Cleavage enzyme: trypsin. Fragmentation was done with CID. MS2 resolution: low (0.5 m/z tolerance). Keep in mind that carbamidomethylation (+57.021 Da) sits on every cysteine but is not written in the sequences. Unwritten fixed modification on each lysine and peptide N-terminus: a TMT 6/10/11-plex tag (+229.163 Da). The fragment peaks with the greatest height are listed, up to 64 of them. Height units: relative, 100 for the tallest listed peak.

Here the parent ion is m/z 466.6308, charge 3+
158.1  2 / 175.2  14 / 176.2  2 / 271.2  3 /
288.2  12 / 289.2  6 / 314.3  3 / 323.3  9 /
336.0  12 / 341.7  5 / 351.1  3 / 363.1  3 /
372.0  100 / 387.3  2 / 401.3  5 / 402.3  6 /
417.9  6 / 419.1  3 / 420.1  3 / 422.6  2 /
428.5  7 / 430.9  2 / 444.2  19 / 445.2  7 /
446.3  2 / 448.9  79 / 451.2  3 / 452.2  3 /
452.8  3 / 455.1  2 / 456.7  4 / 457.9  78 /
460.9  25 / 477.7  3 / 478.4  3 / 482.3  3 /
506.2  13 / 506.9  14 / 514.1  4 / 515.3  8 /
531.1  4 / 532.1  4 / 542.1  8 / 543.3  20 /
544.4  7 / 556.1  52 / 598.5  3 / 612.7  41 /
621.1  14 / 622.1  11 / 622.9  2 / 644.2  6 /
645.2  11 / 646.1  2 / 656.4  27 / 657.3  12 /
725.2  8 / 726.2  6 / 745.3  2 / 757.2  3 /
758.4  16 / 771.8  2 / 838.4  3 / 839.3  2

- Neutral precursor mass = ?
  Neutral mass: 1396.871 Da; formula: (m/z − 1.00728) × 3.

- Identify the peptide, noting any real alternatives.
  RIQDIVGVLR (99%)

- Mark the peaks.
  - y1-NH3+, 158.1
- y1+, 175.2
- y2-NH3+, 271.2
- y2+, 288.2
- b4++, 372.0
- y3+, 387.3
- y4+, 444.2
- y4+ iso1, 445.2
- p-H2O+++, 460.9
- b6++, 477.7
- b2-NH3+, 482.3
- b7++, 506.2
- y9++, 506.9
- y5+, 543.3
- y5+ iso1, 544.4
- b8++, 556.1
- b9++, 612.7
- y6+, 656.4
- y6+ iso1, 657.3

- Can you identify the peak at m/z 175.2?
  m/z 175.2 is identified as y1+, representing the last residue (R), charge 1+.